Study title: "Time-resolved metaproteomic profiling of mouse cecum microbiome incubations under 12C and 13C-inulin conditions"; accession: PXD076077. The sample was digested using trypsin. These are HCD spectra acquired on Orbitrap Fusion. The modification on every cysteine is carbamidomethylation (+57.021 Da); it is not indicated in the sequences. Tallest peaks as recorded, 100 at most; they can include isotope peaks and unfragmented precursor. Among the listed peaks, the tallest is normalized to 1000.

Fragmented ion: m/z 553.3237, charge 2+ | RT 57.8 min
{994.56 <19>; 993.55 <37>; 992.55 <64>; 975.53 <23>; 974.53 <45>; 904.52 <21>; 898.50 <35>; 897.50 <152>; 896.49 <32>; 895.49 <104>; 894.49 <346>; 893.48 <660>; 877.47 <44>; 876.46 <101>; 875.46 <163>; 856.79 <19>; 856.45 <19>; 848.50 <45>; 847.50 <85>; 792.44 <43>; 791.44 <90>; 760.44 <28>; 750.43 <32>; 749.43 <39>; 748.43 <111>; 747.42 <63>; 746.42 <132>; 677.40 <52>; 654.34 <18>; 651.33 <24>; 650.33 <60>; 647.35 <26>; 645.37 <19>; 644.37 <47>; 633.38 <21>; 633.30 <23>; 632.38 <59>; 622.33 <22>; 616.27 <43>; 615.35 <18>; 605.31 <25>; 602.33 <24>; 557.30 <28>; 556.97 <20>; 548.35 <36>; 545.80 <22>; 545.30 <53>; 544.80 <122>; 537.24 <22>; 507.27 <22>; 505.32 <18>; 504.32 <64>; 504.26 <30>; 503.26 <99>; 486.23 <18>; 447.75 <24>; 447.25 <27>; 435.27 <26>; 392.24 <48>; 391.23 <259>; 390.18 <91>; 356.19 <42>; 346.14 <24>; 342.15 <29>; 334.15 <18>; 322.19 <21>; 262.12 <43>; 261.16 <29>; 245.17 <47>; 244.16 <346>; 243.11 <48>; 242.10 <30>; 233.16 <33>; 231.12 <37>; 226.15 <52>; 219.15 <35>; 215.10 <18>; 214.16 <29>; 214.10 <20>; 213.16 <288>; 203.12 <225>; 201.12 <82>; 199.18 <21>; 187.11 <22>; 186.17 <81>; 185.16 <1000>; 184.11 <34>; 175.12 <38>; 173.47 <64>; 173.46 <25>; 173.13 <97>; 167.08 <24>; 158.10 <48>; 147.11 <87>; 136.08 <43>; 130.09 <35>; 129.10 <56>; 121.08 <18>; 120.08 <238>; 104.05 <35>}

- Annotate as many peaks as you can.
  - y1 +K, 147.11
- y2 +P, 244.16
- y3 +F, 391.23
- y4 +I, 504.32
- y5 +Q, 632.38
- y6 +N, 746.42
- y7 +F, 893.48
- y7 2+, 447.25
- y8 +V, 992.55
- b2 +LV, 213.16
- b5 +FNQ, 602.33
- y1-H2O, 129.10
- y1-NH3, 130.09
- y2-H2O, 226.15
- y5-NH3, 615.35
- a2, 185.16
- int IF-CO, 233.16
- int NQ, 243.11
- int IF, 261.16
- int FN, 262.12
- int NQI, 356.19
- int FNQ, 390.18
- int FNQI, 503.26
- imm. F, 120.08
- imm. F isotope, 121.08
- a2 isotope, 186.17
- b2 isotope, 214.16
- y2 isotope, 245.17
- y3 isotope, 392.24
- y7 2+ isotope, 447.75
- int FNQI isotope, 504.26
- y4 isotope, 505.32
- y5 isotope, 633.38
- y6 isotope, 747.42
- y7 isotope, 894.49
- y7 2nd isotope, 895.49
- y7 3rd isotope, 896.49
- y8 isotope, 993.55
- y8 2nd isotope, 994.56

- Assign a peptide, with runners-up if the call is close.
  LVFNQIFPK
Estimated probability: 99%
Lower-ranked matches: none in contention

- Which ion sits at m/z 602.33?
  m/z 602.33 = b5; the first 5 residues (LVFNQ), charge 1+.